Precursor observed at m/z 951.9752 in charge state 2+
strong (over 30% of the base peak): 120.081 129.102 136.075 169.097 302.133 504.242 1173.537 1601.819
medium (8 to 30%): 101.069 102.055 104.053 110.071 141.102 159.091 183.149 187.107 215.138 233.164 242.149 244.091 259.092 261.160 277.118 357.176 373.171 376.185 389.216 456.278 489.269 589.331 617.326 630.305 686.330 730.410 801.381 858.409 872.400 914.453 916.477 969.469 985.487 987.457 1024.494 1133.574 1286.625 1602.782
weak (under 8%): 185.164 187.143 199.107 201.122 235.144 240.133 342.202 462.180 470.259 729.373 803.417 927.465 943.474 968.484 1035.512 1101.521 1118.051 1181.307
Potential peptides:
- FLQDILWEEVKEAPAD	0.99
Modified residues: none | Error: -2.8 ppm | Bonds covered: 11 of 15 | Taxon: Mus musculus | Measured neutral mass: 1901.936 Da | Order not fixed by the main ion series: F1-L2, K11-E12, P14-D16
Marked peaks:
Imm-E: 102.055
Imm-F: 120.081
int AP-28: 141.102
Imm-W: 159.091
int AP: 169.097
a2: 233.164
int APA: 240.133
int LQ: 242.149
int QD: 244.091
int EE: 259.092
b2: 261.160
y3: 302.133
int DIL: 342.202
int LQD: 357.176
y4: 373.171
b3: 389.216
int LQDI: 470.259
b4: 504.242
a5: 589.331
b5: 617.326
y6: 630.305
y7: 729.373
b6: 730.410
y8: 858.409
y9: 987.457
y10: 1173.537
y11: 1286.625
b13: 1601.819

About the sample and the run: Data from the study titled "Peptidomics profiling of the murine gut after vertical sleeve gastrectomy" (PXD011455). Sample origin: Mus musculus. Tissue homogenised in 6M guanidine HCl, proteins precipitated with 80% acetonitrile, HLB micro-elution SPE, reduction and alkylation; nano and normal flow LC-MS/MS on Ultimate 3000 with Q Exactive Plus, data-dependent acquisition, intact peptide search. Sample conditions: extract: 80% acetonitrile supernatant, HLB solid phase extraction, reduced and alkylated peptides. Digestion enzyme: none used.